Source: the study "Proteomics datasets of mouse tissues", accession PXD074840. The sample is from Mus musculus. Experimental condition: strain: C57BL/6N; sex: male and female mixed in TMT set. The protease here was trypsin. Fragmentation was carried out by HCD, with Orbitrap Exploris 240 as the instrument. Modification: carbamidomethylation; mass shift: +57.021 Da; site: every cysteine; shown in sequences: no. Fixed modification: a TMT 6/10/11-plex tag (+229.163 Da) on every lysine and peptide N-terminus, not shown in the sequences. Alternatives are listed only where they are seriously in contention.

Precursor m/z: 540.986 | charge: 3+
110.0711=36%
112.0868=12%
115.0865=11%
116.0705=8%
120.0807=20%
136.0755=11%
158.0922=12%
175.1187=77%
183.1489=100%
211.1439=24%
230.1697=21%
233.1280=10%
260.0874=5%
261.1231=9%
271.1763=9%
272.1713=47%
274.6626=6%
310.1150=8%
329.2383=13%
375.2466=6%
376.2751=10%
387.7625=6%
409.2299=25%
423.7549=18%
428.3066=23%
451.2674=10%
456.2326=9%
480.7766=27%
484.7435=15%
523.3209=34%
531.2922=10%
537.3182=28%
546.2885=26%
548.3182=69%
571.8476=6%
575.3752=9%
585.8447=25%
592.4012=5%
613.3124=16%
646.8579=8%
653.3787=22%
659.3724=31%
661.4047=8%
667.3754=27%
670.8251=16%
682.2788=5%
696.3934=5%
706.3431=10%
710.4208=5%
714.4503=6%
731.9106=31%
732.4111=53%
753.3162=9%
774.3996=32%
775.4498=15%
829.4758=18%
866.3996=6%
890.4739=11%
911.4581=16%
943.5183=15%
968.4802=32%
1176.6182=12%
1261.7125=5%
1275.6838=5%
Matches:
1. VVFRDNIPYLR (0.99)
Chemical formula: C73[13C]4H122N19[15N]O18 | Monoisotopic mass: 1619.9351 Da | Intensity explained: 55% | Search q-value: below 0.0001 | From protein: Low-density lipoprotein receptor-related protein 2 (Lrp2, A2ARV4) | Location: 1996-2006
Annotated peaks: 183.1489 -> int IP-CO | 175.1187 -> y1 | 548.3182 -> y4 | 537.3182 -> b7^2+ | 480.7766 -> b6^2+ | 667.3754 -> b9^2+ | 585.8447 -> b8^2+ | 211.1439 -> int IP | 428.3066 -> b2 | 230.1697 -> cleaved tag | 120.0807 -> immonium F | 829.4758 -> b5-NH3 | 423.7549 -> b5^2+ | 775.4498 -> y6 | 943.5183 -> b6-NH3 | 329.2383 -> b1 | 1176.6182 -> y9-NH3 | 112.0868 -> immonium R-NH3 | 158.0922 -> y1-NH3 | 890.4739 -> y7 | 136.0755 -> immonium Y | 531.2922 -> y4-NH3 | 233.1280 -> int PY-CO | 451.2674 -> y3 | 575.3752 -> b3 | 271.1763 -> y2-NH3 | 261.1231 -> int PY | 646.8579 -> y10^2+ | 661.4047 -> y5 | 714.4503 -> b4-NH3 | 274.6626 -> y4^2+ | 1275.6838 -> y10-NH3